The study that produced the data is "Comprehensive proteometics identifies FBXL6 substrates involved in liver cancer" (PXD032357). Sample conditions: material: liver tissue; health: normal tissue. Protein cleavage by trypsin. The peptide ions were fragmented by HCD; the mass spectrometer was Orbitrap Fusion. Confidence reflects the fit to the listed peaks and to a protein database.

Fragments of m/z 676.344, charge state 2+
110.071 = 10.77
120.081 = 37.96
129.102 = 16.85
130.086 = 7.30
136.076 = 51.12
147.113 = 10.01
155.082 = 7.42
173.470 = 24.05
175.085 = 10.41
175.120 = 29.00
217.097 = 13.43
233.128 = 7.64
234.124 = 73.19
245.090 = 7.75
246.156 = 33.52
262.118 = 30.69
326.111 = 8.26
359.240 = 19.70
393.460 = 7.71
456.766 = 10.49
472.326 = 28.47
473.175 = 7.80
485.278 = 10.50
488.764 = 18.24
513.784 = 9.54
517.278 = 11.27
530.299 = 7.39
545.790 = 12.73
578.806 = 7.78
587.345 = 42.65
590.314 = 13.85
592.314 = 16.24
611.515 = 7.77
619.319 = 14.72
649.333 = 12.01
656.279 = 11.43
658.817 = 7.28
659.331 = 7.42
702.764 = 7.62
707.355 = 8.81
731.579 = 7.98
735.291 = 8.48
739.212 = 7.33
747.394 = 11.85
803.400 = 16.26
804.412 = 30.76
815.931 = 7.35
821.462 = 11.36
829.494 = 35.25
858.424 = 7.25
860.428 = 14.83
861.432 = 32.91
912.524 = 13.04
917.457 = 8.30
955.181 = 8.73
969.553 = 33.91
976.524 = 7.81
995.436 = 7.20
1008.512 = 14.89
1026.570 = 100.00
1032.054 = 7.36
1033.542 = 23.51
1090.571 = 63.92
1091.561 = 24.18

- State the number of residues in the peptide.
  11 amino acid residues.

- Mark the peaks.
  175.120 is y1, 246.156 is y2, 359.240 is y3, 472.326 is y4, 587.345 is y5, 829.494 is y6, 976.524 is y7, 488.764 is y7^2, 1033.542 is y8, 517.278 is y8^2, 1090.571 is y9, 545.790 is y9^2, 619.319 is y10^2, 262.118 is b2, 912.524 is y7-64, 456.766 is y7-64^2, 969.553 is y8-64, 485.278 is y8-64^2, 1026.570 is y9-64, 513.784 is y9-64^2, 245.090 is b2-17, 234.124 is a2, 120.081 is Imm-F

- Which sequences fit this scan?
  NFGGM(+15.99)K(+114.04)DLIAR
Certainty: near certain

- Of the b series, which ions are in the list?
  b2.

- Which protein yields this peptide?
  Cytochrome P450 2F2 (Cyp2f2, P33267), residues 237 to 247.

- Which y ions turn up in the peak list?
  y1, y2, y3, y4, y5, y6, y7, y8, y9 and y10.